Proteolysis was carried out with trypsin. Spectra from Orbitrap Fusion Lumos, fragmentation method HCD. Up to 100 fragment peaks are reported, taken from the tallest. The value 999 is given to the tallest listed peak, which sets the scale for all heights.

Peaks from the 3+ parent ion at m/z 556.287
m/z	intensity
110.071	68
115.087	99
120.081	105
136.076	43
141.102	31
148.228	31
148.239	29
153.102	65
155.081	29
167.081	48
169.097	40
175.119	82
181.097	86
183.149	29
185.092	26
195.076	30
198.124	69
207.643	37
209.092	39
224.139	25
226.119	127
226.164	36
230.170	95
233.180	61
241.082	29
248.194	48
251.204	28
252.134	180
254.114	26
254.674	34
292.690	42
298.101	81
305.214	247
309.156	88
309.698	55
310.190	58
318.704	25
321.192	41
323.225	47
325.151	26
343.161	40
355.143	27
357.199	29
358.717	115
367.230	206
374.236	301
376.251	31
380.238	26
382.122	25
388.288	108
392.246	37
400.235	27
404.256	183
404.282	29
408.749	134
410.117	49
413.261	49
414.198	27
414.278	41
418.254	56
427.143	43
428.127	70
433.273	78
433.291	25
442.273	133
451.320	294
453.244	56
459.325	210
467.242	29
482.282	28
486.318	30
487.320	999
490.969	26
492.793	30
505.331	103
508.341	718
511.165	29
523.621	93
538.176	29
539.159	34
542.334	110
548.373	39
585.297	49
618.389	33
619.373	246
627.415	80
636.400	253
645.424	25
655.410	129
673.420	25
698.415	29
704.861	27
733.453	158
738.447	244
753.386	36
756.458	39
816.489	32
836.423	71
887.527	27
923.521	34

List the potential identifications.
[TMTpro]-S[Phospho]LPAT[Phospho]PQGK[TMTpro] (near certain, 99%)

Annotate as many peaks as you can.
487.320 = b2-H3PO4; 508.341 = y2; 451.320 = y1; 636.400 = y3; 305.214 = cleaved tag; 619.373 = y3-NH3; 367.230 = y4(2+); 733.453 = y4; 408.749 = y5-H3PO4(2+); 655.410 = b4-H3PO4; 226.119 = int PQ; 358.717 = y4-NH3(2+); 836.423 = b5-H3PO4; 198.124 = int PQ-CO; 310.190 = y3-NH3(2+); 585.297 = b2; 169.097 = int PA; 753.386 = b4; 226.164 = y1(2+); 254.674 = y2(2+); 618.389 = y3-H2O; 816.489 = y5-H3PO4; 141.102 = int PA-CO; 492.793 = y7-H3PO4(2+); 887.527 = y6-H3PO4; 318.704 = y3(2+)

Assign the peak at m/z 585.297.
At m/z 585.297 the ion is b2, which denotes the first 2 residues (SL), charge 1+.

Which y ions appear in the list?
y1, y2, y3 and y4.

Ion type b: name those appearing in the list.
b2 and b4.

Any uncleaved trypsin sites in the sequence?
Zero missed sites.